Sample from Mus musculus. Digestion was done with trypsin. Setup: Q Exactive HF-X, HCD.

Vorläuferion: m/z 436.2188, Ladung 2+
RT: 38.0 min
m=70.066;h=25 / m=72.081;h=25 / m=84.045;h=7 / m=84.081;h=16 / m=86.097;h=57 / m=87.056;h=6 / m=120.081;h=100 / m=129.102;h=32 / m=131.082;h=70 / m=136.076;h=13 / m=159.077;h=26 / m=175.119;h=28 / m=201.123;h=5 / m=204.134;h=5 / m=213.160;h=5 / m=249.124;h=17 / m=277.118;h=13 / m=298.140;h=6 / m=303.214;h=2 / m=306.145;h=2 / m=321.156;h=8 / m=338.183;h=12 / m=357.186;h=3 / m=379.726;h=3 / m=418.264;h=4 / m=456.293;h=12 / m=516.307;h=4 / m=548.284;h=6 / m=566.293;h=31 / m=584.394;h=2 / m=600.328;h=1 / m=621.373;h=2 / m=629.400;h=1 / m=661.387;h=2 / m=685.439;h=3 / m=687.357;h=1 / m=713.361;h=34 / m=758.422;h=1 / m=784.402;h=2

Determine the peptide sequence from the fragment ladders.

Precursor neutral mass is 870.423 Da (m/z 436.2188, charge state 2+).

y-ion series, C-terminus onward, starting at 19.018 (water plus a proton):
y1 175.119: +156.101 = R
y2 338.183: +163.064 = Y
y4 566.293: +228.110 = a gap that fits D + L/I, or E + V, or M + P (order open)
y5 713.361: +147.068 = F
y6 784.402: +71.041 = A
End of the y ladder to MH+: 87.03 = S

Stepping through the b ions from the N-terminus, beginning from a proton (1.007):
b2 159.077: +158.070 = a gap that fits A + S, or G + T (order open)
b3 306.145: +147.068 = F

So far the sequence reads SAF<228.110>YR, with masses in place of the unread parts.

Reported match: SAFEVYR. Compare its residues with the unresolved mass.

228.110: EV, 228.111 by calculation
The whole peptide comes to 870.424 Da, against 870.423 measured.

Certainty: near certain
Matched peaks: 175.119 -> y1 +R; 338.183 -> y2 +Y; 566.293 -> y4 +EV; 713.361 -> y5 +F; 357.186 -> y5^2; 784.402 -> y6 +A; 159.077 -> b2 +SA; 306.145 -> b3 +F; 321.156 -> y2-NH3; 548.284 -> y4-H2O; 131.082 -> a2; 249.124 -> int(FE-CO); 277.118 -> int(FE); 72.081 -> imm. V; 84.045 -> imm. E-H2O; 120.081 -> imm. F; 136.076 -> imm. Y